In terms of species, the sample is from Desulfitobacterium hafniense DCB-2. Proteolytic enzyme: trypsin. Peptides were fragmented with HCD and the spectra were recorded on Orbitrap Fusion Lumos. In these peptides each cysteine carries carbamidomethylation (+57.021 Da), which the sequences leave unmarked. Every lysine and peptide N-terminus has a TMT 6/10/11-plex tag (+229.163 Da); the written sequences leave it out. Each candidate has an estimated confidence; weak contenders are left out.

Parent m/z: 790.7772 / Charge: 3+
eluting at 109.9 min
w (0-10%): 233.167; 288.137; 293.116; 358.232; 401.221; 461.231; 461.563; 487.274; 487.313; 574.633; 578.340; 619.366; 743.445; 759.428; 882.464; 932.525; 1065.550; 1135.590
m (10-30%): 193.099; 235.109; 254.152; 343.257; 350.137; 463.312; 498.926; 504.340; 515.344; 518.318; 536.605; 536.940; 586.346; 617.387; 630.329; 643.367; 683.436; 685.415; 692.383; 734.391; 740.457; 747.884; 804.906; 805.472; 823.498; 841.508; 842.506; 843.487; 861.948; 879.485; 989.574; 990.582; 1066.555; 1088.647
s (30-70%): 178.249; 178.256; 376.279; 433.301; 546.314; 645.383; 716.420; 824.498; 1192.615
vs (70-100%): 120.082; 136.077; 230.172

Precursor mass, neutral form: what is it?
By the relation M = (m/z − 1.00728) × 3, M is 2369.310 Da.

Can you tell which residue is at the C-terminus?
The residue is lysine (K).

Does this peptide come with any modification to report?
No modification to report.

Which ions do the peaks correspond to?
120.082 (immonium F) | 136.077 (immonium Y) | 230.172 (tag ion) | 350.137 (internal YEG) | 358.232 (b1) | 376.279 (y1) | 463.312 (y2) | 487.274 (b2) | 578.340 (y3) | 586.346 (b3) | 685.415 (b4) | 692.383 (y4) | 805.472 (y5) | 843.487 (b6) | 1135.590 (b8) | 1192.615 (b9)

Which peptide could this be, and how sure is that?
QEVVGTYEGILFINDSK
Estimated probability: 99%
Next best: none

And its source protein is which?
UDP-N-acetylmuramoylalanine--D-glutamate ligase (murD, B8FT58), residues 314 to 330.

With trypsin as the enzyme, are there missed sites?
There are none.

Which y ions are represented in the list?
y1, y2, y3, y4 and y5.